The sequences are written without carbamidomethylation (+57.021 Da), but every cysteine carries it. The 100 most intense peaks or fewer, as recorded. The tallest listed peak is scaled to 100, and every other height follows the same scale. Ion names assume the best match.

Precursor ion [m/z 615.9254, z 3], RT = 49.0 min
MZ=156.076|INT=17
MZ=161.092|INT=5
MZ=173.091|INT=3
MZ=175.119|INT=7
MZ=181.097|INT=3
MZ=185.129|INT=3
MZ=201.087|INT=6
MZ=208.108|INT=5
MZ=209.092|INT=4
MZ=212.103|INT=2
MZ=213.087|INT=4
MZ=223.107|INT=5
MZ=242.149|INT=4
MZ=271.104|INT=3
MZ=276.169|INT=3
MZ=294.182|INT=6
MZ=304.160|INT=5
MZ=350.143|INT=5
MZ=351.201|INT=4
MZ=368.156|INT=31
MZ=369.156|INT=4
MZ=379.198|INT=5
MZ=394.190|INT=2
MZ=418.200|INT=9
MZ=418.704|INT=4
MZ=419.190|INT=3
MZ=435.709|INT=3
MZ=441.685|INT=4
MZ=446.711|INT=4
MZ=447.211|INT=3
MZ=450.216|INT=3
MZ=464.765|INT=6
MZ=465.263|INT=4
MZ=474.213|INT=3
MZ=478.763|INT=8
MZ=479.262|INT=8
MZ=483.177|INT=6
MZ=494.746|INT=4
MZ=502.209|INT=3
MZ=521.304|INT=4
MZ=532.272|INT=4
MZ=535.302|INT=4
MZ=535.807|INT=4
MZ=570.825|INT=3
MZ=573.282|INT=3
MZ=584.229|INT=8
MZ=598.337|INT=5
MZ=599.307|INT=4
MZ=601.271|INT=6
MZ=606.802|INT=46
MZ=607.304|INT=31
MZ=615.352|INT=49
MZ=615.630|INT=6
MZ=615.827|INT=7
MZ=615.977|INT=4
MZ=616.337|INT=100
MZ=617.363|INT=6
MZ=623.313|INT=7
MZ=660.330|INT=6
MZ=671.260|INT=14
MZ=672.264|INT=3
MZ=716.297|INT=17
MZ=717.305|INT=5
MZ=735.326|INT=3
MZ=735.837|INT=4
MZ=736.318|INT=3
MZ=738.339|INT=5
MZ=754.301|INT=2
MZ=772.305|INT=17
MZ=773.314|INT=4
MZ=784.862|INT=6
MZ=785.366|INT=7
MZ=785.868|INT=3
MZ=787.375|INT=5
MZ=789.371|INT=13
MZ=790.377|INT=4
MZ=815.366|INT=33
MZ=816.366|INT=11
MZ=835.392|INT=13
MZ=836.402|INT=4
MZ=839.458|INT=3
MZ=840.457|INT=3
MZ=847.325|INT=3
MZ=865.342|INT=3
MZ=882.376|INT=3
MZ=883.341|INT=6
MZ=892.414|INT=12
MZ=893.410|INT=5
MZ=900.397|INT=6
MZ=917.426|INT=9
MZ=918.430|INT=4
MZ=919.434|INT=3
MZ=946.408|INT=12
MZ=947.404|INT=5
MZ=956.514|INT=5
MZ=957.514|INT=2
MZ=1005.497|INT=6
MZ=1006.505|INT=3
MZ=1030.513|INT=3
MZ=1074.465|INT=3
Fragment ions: 156.076 (y1+) | 271.104 (y2+) | 368.156 (y3+) | 483.177 (y4+) | 584.229 (y5+) | 671.260 (y6+) | 772.305 (y7+) | 502.209 (b4+) | 601.271 (b5+) | 716.297 (b6+) | 815.366 (b7+) | 946.408 (b8+) | 1074.465 (b9+) | 350.143 (y3-H2O+) | 754.301 (y7-H2O+) | 883.341 (y8-NH3+) | 441.685 (y8-H2O++) | 223.107 (a2+) | 787.375 (a7+) | 369.156 (y3+ iso1) | 672.264 (y6+ iso1) | 717.305 (b6+ iso1) | 773.314 (y7+ iso1) | 816.366 (b7+ iso1) | 947.404 (b8+ iso1)
Leading candidate: SYNHVDVMQTSTDPDH [firm]
Chemical formula: C76H112N22O30S; Error: -5.0 ppm; Matched intensity: 29%; Neutral mass: 1844.754 Da; Residues whose order the peaks leave open: S1-H4
Probable second peptide in the scan: QPLGPDGSQGFK (2+), giving 294.182 (y2+) | 351.201 (y3+) | 479.262 (y4+) | 623.313 (y6+) | 738.339 (y7+) | 835.392 (y8+) | 892.414 (y9+) | 1005.497 (y10+)

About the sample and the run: The origin of the sample is Cricetulus griseus. The sample: strain: CHO-K1 (monoclonal antibody producing); material: cells; medium: SFM-II; treatment: temperature shift to 31 °C. Protein cleavage by trypsin. Spectra were acquired by HCD fragmentation; the instrument was Orbitrap Eclipse.